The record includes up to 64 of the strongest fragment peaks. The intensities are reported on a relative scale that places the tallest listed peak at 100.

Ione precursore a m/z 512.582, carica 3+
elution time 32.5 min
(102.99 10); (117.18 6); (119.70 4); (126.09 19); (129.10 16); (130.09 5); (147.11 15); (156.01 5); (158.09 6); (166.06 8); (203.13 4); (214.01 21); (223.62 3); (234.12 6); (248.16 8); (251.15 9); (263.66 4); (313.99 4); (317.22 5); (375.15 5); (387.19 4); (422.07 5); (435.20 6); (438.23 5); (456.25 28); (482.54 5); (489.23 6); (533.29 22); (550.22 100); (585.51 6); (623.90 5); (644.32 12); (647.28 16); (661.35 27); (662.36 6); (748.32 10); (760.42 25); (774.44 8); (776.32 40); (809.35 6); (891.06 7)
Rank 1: RYDDPEVQK(+42.01)DTK, 99%
Modified residues: acetylation on K9 | Elemental formula: C65H102N18O25 | Monoisotopic mass: 1534.7264 Da | Explained intensity: 64% | Neutral mass: 1534.724 Da
Peak annotations: y1 at 147.11; y2 at 248.16; y4 at 533.29; y5 at 661.35; y6 at 760.42; b3 at 435.20; b4 at 550.22; b5 at 647.28; b6 at 776.32; y1-H2O at 129.10; y1-NH3 at 130.09; y5-NH3 at 644.32; a6 at 748.32; K(+42.01)DT internal at 387.19; imm(K(ac)-NH3) at 126.09

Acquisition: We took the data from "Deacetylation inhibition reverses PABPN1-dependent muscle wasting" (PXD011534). The material is from Mus musculus. The study asks how reduced PABPN1 levels cause muscle wasting by comparing proteome and acetylome of mouse muscles expressing shRNA against PABPN1 with control muscles. Acetylated peptides were enriched with anti-acetyl-lysine beads and analysed alongside total proteomes. Experimental condition: genotype: PABPN1 knockdown (shRNA); extract: acetyl-lysine peptide enrichment. Proteolytic enzyme: trypsin. MS/MS acquired on Q Exactive.